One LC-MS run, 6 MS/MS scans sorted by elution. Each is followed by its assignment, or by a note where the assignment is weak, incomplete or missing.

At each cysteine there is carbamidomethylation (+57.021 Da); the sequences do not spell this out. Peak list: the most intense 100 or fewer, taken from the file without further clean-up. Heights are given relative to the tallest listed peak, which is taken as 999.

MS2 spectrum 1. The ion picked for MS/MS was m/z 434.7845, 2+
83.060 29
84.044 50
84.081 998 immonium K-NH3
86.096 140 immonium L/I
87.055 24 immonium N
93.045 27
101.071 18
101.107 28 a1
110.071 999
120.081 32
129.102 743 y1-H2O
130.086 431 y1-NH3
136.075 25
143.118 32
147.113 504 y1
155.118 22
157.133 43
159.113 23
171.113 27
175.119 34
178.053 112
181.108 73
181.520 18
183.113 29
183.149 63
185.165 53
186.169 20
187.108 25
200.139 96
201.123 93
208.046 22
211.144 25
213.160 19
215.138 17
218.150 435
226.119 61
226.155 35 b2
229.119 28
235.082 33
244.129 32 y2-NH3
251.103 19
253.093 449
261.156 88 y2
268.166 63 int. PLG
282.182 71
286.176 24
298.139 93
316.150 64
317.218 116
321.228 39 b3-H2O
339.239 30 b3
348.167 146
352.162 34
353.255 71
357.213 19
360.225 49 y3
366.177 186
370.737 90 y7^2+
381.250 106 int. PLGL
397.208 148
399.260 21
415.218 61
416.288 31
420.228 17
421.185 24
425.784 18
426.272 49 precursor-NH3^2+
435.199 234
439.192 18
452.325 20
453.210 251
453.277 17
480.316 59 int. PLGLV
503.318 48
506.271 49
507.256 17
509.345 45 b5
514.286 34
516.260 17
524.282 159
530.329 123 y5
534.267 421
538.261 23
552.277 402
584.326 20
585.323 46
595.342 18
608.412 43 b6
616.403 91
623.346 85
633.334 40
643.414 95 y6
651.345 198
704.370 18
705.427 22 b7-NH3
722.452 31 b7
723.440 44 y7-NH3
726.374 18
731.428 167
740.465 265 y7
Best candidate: KPLGLVNK
Match confidence: 99%
Molecular formula: C40H73N11O10; Intensity explained: 39%; From protein: indole-3-glycerol-phosphate synthase (KIW84_014981, A0A9D5BPV9); Species: Pisum sativum
Probably co-isolated: HDLSVVAK, charge 2, m/z 434.75; its peaks: y2 218.150, b2 253.093, y3 317.218, b3 366.177, y4 416.288, b4 453.210, y5 503.318, b5 552.277, y6 616.403, b6 651.345, y7 731.428

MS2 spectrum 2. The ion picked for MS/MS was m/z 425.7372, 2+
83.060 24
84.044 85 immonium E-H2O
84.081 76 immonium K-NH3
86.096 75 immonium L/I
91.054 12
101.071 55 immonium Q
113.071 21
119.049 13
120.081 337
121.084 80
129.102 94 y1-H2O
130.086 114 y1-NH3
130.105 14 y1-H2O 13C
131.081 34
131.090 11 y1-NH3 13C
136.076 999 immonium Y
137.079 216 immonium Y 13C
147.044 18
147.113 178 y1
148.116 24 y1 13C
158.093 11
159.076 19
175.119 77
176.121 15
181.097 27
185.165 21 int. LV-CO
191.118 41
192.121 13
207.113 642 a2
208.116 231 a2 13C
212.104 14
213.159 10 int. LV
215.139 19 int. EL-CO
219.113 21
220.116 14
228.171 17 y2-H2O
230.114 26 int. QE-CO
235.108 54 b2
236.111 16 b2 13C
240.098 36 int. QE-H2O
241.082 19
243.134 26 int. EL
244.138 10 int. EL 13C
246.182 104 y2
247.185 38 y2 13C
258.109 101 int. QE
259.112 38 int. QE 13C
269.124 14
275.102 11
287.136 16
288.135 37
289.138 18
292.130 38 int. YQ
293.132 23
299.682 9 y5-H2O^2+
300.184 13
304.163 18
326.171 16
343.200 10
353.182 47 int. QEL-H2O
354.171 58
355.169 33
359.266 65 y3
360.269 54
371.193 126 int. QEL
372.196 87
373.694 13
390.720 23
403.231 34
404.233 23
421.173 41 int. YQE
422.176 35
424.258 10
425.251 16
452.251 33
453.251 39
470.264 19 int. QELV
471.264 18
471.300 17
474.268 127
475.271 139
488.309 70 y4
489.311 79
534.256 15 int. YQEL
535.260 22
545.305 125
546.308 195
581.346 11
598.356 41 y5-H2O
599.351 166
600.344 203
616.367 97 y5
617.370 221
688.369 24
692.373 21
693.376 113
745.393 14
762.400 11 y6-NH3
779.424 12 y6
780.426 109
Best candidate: AYQELVK
Match confidence: 99%
Molecular formula: C39H63N9O12; Intensity explained: 56%; From protein: Chloroplast lumen common family protein (KIW84_031785, A0A9D5B0S9); Species: Pisum sativum
Probably co-isolated: ASFAAVER, charge 2, m/z 425.72; its peaks: b2 159.076, y1 175.119, y2 304.163, y3 403.231, y4 474.268, y5 545.305, y6 692.373

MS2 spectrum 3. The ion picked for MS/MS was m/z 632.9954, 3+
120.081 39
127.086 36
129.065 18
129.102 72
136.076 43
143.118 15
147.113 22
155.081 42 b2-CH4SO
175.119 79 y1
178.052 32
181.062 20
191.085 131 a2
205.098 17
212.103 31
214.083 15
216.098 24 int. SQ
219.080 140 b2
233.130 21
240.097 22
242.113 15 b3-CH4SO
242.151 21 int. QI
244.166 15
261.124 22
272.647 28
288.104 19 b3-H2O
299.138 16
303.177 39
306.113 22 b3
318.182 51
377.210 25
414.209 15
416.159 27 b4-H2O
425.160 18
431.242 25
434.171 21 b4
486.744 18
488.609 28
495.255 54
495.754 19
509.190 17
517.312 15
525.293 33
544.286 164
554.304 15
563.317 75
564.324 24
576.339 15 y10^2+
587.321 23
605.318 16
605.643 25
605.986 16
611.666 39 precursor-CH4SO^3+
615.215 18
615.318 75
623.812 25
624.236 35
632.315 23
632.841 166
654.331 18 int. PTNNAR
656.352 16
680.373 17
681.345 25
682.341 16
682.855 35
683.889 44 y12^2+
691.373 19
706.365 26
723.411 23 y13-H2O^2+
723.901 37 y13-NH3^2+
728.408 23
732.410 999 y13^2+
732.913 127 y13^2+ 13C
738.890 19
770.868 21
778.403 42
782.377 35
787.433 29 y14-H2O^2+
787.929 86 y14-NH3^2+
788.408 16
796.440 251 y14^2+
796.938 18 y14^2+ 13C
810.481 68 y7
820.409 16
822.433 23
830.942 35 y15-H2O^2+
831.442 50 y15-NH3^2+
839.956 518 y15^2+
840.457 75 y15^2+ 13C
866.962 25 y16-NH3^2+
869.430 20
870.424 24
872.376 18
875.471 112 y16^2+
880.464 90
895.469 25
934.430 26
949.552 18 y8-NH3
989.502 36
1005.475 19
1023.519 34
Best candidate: M[Oxidation]ASQPTNNARPPTVQIR
Match confidence: 98%
Molecular formula: C78H133N27O26S; Intensity explained: 59%; From protein: Ras- protein RABD2a (KIW84_033282, A0A9D4XW79); Species: Pisum sativum

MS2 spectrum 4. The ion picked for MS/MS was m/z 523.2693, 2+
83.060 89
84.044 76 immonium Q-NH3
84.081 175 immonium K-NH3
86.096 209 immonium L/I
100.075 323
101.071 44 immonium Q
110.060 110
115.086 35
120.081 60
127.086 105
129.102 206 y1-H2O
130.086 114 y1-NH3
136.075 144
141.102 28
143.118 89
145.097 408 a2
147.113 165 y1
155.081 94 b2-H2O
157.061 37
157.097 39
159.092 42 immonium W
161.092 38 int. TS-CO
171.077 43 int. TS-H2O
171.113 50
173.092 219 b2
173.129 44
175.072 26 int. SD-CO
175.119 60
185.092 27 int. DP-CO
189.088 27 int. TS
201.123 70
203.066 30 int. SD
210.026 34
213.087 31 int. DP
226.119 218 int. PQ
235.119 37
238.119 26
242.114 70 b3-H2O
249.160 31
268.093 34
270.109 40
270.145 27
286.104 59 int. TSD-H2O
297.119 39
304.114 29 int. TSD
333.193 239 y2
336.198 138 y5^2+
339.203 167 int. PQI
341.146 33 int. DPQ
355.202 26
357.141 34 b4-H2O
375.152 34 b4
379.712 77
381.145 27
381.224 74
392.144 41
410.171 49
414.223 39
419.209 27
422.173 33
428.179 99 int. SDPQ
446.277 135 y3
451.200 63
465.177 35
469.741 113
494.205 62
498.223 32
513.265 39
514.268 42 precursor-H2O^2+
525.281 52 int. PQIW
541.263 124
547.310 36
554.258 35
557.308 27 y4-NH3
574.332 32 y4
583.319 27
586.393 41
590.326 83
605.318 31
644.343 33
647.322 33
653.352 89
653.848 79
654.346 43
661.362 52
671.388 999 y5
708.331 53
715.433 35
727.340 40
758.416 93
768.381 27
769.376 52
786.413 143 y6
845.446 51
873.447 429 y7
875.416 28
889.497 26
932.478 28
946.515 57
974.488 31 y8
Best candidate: ATSDPQIWK
Match confidence: 99%
Molecular formula: C47H72N12O15; Intensity explained: 59%

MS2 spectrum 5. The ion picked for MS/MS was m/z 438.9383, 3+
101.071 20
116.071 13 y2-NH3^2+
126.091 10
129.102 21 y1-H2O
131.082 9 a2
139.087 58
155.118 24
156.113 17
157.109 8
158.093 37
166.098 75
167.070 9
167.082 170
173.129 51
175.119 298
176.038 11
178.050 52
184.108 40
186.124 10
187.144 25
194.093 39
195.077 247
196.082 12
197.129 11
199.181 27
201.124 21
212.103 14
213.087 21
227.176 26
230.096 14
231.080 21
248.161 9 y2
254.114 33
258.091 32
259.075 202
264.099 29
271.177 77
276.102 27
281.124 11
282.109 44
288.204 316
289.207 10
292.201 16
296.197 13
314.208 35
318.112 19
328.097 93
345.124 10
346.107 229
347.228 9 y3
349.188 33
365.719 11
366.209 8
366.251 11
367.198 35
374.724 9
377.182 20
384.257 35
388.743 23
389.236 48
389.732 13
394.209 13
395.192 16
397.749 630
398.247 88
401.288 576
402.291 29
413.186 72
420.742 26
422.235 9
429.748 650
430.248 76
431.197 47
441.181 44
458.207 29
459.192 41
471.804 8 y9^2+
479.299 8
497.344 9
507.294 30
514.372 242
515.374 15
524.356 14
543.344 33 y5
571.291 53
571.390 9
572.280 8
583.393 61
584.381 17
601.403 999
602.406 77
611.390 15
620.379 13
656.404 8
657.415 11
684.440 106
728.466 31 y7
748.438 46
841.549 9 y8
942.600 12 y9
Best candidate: TGTLTIGKPVVTK
Match confidence: 60%
Probably co-isolated: QM[Oxidation]SLLLR, charge 2, m/z 438.75; its peaks: y1 175.119, b2 276.102, y2 288.204, y3 401.288, y4 514.372, y5 601.403, y6 748.438

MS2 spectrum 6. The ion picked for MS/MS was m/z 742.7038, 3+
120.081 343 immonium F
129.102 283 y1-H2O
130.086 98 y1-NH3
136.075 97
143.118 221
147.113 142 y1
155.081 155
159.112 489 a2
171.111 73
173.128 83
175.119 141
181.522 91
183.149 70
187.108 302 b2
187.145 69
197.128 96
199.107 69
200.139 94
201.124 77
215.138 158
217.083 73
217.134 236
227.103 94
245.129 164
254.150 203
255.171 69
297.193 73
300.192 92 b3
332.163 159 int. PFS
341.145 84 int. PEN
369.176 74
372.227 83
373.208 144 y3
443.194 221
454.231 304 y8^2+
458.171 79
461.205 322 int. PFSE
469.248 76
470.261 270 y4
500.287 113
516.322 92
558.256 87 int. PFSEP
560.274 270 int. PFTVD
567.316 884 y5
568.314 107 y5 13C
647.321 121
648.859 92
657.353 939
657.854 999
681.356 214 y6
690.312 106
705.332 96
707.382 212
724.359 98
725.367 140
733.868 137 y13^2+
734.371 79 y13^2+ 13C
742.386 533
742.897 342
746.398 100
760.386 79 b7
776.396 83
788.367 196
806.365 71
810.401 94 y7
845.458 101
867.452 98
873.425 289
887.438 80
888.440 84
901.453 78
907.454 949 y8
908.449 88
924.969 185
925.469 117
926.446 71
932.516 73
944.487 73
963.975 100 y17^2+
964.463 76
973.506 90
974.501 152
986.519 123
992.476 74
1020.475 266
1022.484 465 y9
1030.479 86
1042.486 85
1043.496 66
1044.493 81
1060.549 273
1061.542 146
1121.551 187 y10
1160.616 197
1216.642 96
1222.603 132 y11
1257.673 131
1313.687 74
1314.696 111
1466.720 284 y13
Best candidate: SVIPFSEPFTVDPENPPPEK
Match confidence: 99%
Molecular formula: C103H152N22O33; Intensity explained: 40%

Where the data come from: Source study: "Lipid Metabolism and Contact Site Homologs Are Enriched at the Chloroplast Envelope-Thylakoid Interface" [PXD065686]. Species sampled: Lathyrus oleraceus. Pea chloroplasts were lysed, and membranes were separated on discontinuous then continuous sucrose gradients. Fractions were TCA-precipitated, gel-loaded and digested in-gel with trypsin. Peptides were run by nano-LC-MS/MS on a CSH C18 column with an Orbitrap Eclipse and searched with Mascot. Experimental condition: material: chloroplast membrane fraction; extract: sucrose gradient membrane fraction, in-gel tryptic digest. Proteins were proteolysed with trypsin. Source instrument: Orbitrap Eclipse.